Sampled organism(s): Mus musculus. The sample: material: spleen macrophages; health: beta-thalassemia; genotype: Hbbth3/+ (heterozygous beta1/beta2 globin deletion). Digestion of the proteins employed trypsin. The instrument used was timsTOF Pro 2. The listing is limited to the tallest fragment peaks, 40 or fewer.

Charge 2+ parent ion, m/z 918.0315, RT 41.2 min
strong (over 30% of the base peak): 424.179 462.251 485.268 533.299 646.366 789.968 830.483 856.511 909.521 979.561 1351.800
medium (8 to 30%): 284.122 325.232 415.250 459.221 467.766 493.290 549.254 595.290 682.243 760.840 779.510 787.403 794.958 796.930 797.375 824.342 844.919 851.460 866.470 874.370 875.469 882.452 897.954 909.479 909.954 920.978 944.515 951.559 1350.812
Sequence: KEGGLGPLNIPLLADVTK (90%)
Mods: none
Theoretical neutral mass: 1834.0564 Da
Precursor error: -4.3 ppm
Bond coverage: 6 of 17
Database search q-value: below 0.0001
Protein: Peroxiredoxin-2 (Prdx2, Q61171)
Residues: 92-109
Species: Mus musculus
Fragment ions: 462.251 -> y4, 485.268 -> b5, 533.299 -> y5, 646.366 -> y6, 856.511 -> y8, 866.470 -> b9, 909.521 -> parent-17^2, 951.559 -> a10, 979.561 -> b10, 1350.812 -> y13